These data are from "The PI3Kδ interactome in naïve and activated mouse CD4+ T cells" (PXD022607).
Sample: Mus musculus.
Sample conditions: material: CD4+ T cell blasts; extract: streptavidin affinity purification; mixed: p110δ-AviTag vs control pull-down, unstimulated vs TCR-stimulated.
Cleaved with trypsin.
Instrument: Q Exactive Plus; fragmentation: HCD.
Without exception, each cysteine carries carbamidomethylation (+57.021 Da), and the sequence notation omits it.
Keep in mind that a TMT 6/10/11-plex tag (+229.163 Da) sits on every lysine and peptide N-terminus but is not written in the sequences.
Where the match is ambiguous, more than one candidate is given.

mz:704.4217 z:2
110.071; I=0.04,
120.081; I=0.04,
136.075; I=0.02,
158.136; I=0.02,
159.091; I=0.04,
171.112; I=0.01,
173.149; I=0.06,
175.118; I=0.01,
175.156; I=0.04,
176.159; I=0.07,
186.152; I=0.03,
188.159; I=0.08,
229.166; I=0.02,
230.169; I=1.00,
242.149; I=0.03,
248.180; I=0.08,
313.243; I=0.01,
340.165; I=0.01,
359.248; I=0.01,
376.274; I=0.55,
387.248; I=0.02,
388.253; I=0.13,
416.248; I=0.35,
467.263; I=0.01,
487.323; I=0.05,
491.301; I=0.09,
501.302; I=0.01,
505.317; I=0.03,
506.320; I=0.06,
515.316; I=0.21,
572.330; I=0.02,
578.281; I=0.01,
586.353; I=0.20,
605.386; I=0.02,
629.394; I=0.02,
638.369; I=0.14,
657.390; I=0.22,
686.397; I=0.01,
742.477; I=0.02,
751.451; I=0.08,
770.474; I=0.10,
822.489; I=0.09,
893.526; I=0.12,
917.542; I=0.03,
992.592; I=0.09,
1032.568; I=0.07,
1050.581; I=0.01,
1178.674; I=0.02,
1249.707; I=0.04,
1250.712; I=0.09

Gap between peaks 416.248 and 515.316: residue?
Spacing 99.068 -> valine (V), residue mass 99.068.

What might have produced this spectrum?
1) WVAAIFDK (confidence 0.99)

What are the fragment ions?
120.081 → F immonium
159.091 → W immonium
171.112 → VA internal
230.169 → intact tag
242.149 → VAA internal
359.248 → y1-NH3
376.274 → y1
388.253 → a1
416.248 → b1
487.323 → a2
491.301 → y2
515.316 → b2
586.353 → b3
629.394 → a4
638.369 → y3
657.390 → b4
742.477 → a5
751.451 → y4
770.474 → b5
822.489 → y5
893.526 → y6
917.542 → b6
992.592 → y7
1032.568 → b7

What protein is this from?
Interferon-induced very large GTPase 1 (Gvin1, Q80SU7), residues 1471 to 1478.

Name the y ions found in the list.
y1, y2, y3, y4, y5, y6 and y7.